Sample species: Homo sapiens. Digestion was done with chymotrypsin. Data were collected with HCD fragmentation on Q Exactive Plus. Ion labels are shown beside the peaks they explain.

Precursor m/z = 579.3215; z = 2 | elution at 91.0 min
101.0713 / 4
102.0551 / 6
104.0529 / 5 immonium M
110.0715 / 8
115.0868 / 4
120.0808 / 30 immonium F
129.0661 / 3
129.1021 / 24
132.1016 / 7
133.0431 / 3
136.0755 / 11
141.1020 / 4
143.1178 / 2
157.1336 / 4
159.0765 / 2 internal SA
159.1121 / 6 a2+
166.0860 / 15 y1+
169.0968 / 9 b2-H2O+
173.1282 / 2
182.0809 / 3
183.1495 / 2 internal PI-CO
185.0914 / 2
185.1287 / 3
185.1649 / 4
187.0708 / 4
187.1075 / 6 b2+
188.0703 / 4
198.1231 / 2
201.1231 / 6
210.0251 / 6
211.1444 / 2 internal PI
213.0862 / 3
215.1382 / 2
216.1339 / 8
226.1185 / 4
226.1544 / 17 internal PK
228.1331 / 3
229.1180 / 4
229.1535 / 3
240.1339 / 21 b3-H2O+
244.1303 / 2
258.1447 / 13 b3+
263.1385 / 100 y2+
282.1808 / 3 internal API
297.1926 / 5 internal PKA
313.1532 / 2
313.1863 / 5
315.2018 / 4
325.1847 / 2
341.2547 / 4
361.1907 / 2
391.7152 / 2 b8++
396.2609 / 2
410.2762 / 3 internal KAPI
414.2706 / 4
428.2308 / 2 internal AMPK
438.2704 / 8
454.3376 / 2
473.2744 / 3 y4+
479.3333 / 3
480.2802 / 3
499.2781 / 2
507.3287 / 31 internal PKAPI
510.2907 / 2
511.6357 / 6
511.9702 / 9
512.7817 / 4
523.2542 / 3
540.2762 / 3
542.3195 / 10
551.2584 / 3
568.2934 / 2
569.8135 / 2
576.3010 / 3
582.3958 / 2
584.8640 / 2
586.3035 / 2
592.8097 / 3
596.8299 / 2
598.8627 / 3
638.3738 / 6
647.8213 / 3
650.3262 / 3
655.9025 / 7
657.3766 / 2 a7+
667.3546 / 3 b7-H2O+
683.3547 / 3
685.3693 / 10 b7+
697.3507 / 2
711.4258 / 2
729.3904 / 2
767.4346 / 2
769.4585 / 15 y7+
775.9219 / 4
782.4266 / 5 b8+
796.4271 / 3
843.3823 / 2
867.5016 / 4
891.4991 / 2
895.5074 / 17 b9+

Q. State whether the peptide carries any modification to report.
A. Negative.

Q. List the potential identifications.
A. VSAMPKAPIPF (confidence 99%)

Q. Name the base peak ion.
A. The peak at m/z 263.1385 is the ion y2+, which here means the last 2 residues (PF), charge 1+.